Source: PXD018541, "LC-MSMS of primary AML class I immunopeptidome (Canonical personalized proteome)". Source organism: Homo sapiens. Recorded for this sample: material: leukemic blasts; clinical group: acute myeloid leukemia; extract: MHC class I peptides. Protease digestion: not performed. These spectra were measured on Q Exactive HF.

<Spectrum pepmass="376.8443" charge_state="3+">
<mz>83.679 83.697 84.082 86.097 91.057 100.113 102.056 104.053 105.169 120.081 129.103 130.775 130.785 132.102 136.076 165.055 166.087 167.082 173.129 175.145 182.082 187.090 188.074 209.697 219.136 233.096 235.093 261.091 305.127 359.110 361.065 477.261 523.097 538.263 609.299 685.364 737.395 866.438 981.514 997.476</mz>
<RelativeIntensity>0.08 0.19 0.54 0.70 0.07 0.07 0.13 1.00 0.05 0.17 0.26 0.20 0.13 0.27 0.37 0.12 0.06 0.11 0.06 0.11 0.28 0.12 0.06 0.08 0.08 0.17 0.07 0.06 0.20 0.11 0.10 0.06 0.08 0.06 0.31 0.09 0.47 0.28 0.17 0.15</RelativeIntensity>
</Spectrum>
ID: MMEKAREAY (0.99)
PTMs: none; Molecular formula: C47H77N13O15S2; Monoisotopic mass: 1127.5104 Da; Intensity explained: 48%; Backbone bonds with an ion: 6 of 8; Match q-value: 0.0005; Stretches of unproven order: R6-A8
Labelled peaks: 182.082 is y1 | 538.263 is y4 | 609.299 is y5 | 737.395 is y6 | 866.438 is y7 | 997.476 is y8 | 235.093 is a2 | 84.082 is imm K-NH3 | 102.056 is imm E | 104.053 is imm M | 136.076 is imm Y